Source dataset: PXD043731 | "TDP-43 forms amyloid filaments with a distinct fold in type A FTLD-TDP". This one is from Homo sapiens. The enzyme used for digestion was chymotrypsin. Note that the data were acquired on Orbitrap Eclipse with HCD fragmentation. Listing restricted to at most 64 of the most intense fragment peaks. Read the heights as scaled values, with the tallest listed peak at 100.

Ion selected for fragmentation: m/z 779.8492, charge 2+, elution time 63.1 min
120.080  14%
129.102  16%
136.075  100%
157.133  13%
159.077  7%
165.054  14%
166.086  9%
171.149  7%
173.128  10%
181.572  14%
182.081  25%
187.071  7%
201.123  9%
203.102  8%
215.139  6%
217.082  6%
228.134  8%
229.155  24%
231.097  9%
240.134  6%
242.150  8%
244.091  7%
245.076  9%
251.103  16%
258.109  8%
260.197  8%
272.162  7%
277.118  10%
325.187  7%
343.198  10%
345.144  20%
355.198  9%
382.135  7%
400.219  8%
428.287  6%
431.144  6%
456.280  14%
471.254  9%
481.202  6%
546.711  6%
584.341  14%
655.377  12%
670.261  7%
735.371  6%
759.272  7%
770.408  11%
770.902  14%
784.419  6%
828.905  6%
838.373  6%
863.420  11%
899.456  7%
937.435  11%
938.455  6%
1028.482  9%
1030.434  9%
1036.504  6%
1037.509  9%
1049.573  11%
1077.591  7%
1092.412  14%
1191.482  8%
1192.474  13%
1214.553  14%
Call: AITGLQAEDEADYY
How sure: 99%
Mods: none; Elemental formula: C68H99N15O27; Monoisotopic mass: 1557.6835 Da; Error: +0.2 ppm; Bonds covered: 9 of 13; Organism: Homo sapiens; Stretches of unproven order: A1-G4, A11-D12
Fragment ions:
- 136.075: immonium Y
- 157.133: a2
- 182.081: y1
- 272.162: int ITG
- 325.187: b4-H2O
- 343.198: b4
- 345.144: y2
- 400.219: int TGLQ
- 428.287: a5
- 456.280: b5
- 584.341: b6
- 655.377: b7
- 784.419: b8
- 899.456: b9
- 1028.482: b10
- 1214.553: b12